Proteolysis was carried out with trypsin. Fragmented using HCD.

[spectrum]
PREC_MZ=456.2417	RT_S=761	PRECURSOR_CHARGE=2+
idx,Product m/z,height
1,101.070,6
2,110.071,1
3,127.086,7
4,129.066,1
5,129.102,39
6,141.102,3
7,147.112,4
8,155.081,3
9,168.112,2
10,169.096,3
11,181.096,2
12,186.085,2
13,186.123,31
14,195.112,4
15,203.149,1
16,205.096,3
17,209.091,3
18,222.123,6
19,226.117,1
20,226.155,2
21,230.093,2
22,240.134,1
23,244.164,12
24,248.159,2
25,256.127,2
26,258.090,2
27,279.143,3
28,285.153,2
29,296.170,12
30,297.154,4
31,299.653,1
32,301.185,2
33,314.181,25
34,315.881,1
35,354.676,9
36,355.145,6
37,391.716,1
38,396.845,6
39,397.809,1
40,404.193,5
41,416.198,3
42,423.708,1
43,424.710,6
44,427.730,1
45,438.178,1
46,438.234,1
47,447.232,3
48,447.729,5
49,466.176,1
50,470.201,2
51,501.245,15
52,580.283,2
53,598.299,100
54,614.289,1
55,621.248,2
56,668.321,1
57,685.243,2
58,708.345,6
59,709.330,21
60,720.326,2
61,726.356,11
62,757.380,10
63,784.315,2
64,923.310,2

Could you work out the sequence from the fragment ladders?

The uncharged mass of the precursor at m/z 456.2417 (2+) is 910.469 Da.

y fragments, read from the C-terminus, starting with one water and one proton (19.018):
y1 147.112: +128.094 = K
y2 244.164: +97.052 = P
y3 404.193: +160.029 = C(+57.02)
y4 501.245: +97.052 = P
y5 598.299: +97.054 = P
y6 726.356: +128.057 = Q
Remaining mass between the last y ion and MH+: 185.12 = maybe G + K; order not shown

b ladder as read from the N-terminus, with a proton (1.007) as the base:
b2 186.123: +185.116 = maybe G + K; order not shown
b3 314.181: +128.058 = Q
b ion 668.321: +354.140 = an unassigned stretch
Between the last b ion and the whole peptide (MH+ - H2O): 225.14 = maybe K + P; order not shown

That gives <185.116>QPPC(+57.02)PK; these steps do not settle the rest.

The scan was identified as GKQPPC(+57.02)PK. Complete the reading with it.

185.116: GK, 185.116 by calculation
The whole peptide comes to 910.469 Da, against 910.469 measured.

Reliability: 0.99
Fragment annotation: immonium Q at 101.070; y1-H2O at 129.102; y1 at 147.112; b2-H2O at 168.112; b2-NH3 at 169.096; b2 at 186.123; internal-PP at 195.112; internal-QP at 226.117; y2-H2O at 226.155; internal-PC(+57.02)-CO at 230.093; y2 at 244.164; internal-PC(+57.02) at 258.090; b3-H2O at 296.170; b3-NH3 at 297.154; y5(2+) at 299.653; b3 at 314.181; internal-PPC(+57.02) at 355.145; y3 at 404.193; y7(2+) at 427.730; parent-H2O(2+) at 447.232; parent-NH3(2+) at 447.729; y4 at 501.245; y5 at 598.299; b6 at 668.321; y6-NH3 at 709.330; y6 at 726.356